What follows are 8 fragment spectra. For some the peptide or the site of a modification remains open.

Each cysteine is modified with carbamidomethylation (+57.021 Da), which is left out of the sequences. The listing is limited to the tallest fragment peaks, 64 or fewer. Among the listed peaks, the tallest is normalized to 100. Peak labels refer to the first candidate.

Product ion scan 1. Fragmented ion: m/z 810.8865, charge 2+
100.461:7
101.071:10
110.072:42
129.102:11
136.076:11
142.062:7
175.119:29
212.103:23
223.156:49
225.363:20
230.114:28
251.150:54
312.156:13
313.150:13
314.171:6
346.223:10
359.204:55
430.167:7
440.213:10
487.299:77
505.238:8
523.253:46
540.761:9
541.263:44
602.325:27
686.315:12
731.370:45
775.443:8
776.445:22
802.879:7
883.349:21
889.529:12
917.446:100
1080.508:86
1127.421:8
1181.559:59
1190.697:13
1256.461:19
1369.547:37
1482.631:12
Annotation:
ion	m/z
y7	917.446
y8	1080.508
y4	487.299
y9	1181.559
y3	359.204
b5-18	523.253
y6	731.370
b5	541.263
y1	175.119
internal-TQ	230.114
y5	602.325
internal-TQ-18	212.103
b3	312.156
b6-18	686.315
immonium Y	136.076
immonium Q	101.071
b4	440.213
y8(2+)	540.761
ID: [Gln->pyro-Glu]-QVTQTYWEDKPSR 99%
PTMs: cyclisation to pyroglutamate on the N-terminus
Backbone bonds with an ion: 9 of 12
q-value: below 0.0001
Residues whose order the peaks leave open: Q1-T3, P11-S12

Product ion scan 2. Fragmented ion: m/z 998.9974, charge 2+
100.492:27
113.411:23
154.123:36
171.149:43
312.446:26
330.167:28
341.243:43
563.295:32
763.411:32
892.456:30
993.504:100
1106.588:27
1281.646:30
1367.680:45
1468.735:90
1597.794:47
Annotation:
ion	m/z
y9	993.504
y14	1468.735
y13	1367.680
y7	763.411
y5	563.295
y8	892.456
b3	330.167
y10	1106.588
ID: ESLAQTSSSITESLMGISR 90%
PTMs: none
Backbone bonds with an ion: 8 of 18
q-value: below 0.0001
Residues whose order the peaks leave open: E1-L3, A4-Q5, S13-L14, M15-R19

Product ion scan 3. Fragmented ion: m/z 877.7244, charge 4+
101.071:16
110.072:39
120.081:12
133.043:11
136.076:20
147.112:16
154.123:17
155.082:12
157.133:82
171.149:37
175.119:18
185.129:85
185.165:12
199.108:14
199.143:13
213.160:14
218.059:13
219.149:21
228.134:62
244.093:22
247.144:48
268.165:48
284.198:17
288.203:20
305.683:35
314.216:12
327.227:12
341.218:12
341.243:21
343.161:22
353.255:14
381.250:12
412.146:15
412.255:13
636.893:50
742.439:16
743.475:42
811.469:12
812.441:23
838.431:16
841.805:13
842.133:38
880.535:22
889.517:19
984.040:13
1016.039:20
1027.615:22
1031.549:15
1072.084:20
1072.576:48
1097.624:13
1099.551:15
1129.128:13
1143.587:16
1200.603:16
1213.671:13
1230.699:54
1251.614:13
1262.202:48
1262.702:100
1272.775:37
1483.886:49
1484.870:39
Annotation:
ion	m/z
y23(2+) 13C	1262.702
b2	185.129
a2	157.133
y12(2+)	636.893
y14	1483.886
y19(2+) 13C	1072.576
internal-LPG	268.165
y23(2+)	1262.202
y7	743.475
immonium H	110.072
y23(3+) 13C	842.133
y12	1272.775
internal-VQD	343.161
y8	880.535
y2	288.203
y19(2+)	1072.084
y1	175.119
b3	284.198
immonium Q	101.071
y14(2+)	742.439
y22(2+)	1213.671
y23(3+)	841.805
b4	412.255
internal-IVQ	341.218
immonium F	120.081
internal-LPGL	381.250
immonium C(cam)	133.043
ID: AIVQDQGCLPGLILFM[Oxidation]DHPNPPVVHSALLALR 90%
PTMs: oxidation on M16
Backbone bonds with an ion: 12 of 31
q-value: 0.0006
Residues whose order the peaks leave open: A1-I2, D5-L9, G11-I13, L14-H18, P19-N20, P21-V24, S26-A30

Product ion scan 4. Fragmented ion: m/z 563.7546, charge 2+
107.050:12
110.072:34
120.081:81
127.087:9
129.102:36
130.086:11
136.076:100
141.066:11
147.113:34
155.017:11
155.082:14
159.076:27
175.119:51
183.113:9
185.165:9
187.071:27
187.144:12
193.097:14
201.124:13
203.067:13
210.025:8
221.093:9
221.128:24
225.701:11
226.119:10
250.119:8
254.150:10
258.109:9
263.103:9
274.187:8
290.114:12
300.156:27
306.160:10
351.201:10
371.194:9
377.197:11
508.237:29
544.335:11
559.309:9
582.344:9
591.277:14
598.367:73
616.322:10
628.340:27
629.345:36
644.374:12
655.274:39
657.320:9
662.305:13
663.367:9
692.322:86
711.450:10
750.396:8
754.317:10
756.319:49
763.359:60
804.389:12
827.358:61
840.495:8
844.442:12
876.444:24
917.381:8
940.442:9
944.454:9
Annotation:
ion	m/z
y6-64	692.322
y7	827.358
y7-64	763.359
y1	175.119
y6	756.319
y5	655.274
y4	508.237
a2	159.076
b2	187.071
b3	300.156
y8-64	876.444
y5-64	591.277
y3	377.197
y2	306.160
b4	371.194
y8	940.442
ID: ADLATM[Oxidation]MAMR 95%
PTMs: oxidation on M6
Backbone bonds with an ion: 8 of 9
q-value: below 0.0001
Residues whose order the peaks leave open: A1-D2

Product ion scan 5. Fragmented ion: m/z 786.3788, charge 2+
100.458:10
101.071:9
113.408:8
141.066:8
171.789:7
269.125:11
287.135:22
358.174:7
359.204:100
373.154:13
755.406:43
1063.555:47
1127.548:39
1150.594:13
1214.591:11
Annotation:
ion	m/z
y3	359.204
y10-64	1063.555
y7	755.406
y10	1127.548
b3	287.135
internal-PM[Oxidation]Q	373.154
y11-64	1150.594
y11	1214.591
b3-18	269.125
immonium Q	101.071
b2-18	141.066
b4	358.174
ID: GTQASPM[Oxidation]QPALDPSR 90%
PTMs: oxidation on M7
Backbone bonds with an ion: 5 of 14
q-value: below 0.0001
Residues whose order the peaks leave open: G1-Q3, P6-Q8, P9-D12, P13-R15

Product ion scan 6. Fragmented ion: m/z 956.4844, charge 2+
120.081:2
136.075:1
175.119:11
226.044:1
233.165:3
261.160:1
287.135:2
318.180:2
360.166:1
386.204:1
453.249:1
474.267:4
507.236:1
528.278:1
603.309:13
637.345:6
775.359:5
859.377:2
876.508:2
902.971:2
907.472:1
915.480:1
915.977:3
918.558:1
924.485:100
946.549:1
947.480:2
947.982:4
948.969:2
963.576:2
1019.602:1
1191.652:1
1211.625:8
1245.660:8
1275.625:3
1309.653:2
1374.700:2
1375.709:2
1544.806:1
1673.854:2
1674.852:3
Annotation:
ion	m/z
precursor-64(2+)	924.485
y5	603.309
y1	175.119
y11-64	1211.625
b11-64	1245.660
b5	637.345
precursor-18(2+) 13C	947.982
y4	474.267
y11	1275.625
a2	233.165
b15-64 13C	1674.852
b11	1309.653
b3	318.180
b12-64 13C	1375.709
precursor-18(2+)	947.480
b12-64	1374.700
immonium F	120.081
b15-64	1673.854
y2-17	287.135
b8	946.549
b2	261.160
b14-64	1544.806
immonium Y	136.075
a8	918.558
y3-17	386.204
ID: LFGYRPLVTM[Oxidation]DEAVER 90%
PTMs: oxidation on M10
Backbone bonds with an ion: 7 of 15
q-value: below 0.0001
Residues whose order the peaks leave open: L1-F2, Y4-R5, P6-V8, T9-D11, A13-E15

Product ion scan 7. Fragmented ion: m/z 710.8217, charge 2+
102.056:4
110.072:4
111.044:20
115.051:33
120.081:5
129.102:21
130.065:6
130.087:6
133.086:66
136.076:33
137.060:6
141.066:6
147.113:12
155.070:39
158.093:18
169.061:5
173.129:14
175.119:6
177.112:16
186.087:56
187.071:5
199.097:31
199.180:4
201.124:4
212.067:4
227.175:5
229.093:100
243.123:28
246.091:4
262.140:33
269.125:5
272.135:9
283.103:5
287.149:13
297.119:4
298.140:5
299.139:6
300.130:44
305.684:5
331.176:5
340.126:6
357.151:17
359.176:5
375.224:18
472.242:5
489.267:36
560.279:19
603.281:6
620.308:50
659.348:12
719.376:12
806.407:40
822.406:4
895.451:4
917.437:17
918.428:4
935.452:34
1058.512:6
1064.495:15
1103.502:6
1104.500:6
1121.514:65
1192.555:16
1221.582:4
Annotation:
ion	m/z
y10	1121.514
b3	300.130
y8	935.452
y1-18	129.102
b4	357.151
y8-18	917.437
y9	1064.495
y1	147.113
a3	272.135
y10-18 13C	1104.500
b4-17	340.126
y1-17	130.087
y10-18	1103.502
b3-17	283.103
y8-17	918.428
immonium E	102.056
ID: NQGGETLDECGLK 55% or NGQGETLDECGLK 30% or none of these 15%
These differ by one swap of neighbours.

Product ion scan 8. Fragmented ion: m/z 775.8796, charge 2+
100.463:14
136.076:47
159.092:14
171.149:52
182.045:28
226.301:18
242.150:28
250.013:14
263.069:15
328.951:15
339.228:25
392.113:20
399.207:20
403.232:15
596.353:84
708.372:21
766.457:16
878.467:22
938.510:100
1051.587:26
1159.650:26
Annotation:
ion	m/z
y11	1159.650
y8	878.467
y6	708.372
b3	392.113
b2	263.069
ID: DM[Oxidation]EPALAVSVFNNK 90%
PTMs: oxidation on M2
Backbone bonds with an ion: 4 of 13
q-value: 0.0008
Residues whose order the peaks leave open: D1-M2, P4-L6, A7-V8, S9-K14

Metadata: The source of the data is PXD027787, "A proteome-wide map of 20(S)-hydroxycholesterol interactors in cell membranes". The sample material stems from Mus musculus. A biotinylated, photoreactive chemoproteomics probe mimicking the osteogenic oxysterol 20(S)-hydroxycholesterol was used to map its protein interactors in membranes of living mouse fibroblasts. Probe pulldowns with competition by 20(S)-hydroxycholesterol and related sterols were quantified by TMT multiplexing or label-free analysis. Sample conditions: strain: NIH3T3; material: cell lysate; extract: biotinylated 20(S)-hydroxycholesterol probe pulldown. Digest: trypsin. Fragmented by HCD.